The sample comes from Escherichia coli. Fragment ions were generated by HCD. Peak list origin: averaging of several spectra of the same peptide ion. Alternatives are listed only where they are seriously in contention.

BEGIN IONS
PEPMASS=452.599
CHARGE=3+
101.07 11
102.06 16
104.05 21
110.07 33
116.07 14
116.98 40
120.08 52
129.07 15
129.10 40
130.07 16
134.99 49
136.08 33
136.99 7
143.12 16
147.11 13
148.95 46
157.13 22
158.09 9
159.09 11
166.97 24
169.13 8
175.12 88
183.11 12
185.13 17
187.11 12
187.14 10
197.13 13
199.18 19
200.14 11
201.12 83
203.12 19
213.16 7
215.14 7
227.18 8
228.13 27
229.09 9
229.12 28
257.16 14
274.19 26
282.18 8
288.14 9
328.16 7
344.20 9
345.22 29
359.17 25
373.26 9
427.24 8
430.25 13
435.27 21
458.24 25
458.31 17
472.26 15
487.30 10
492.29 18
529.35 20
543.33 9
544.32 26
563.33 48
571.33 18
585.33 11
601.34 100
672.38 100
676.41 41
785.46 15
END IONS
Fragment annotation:
  175.12 y1+
  274.19 y2+
  373.26 y3+
  487.30 y4+
  544.32 y5+
  601.34 y6+
  672.38 y7+
  785.46 y8+
  129.07 b2+
  228.13 b3+
  359.17 b4+
  458.24 b5+
  571.33 b6+
  158.09 y1-NH3+
  257.16 y2-NH3+
  101.07 a2+
  200.14 a3+
  430.25 a5+
  543.33 a6+
  229.09 int GGN
  288.14 int GVM
  328.16 int GGNV
  344.20 int MVL
  104.05 Imm-M
Possible peptides:
  AGVMVLIAGGNVVR [very high, 99%]
Modified residues: none; Theoretical neutral mass: 1354.7755 Da; Matched intensity: 40%; Backbone bonds with an ion: 12 of 13; Species: Escherichia coli; Order taken from the database: A1-G2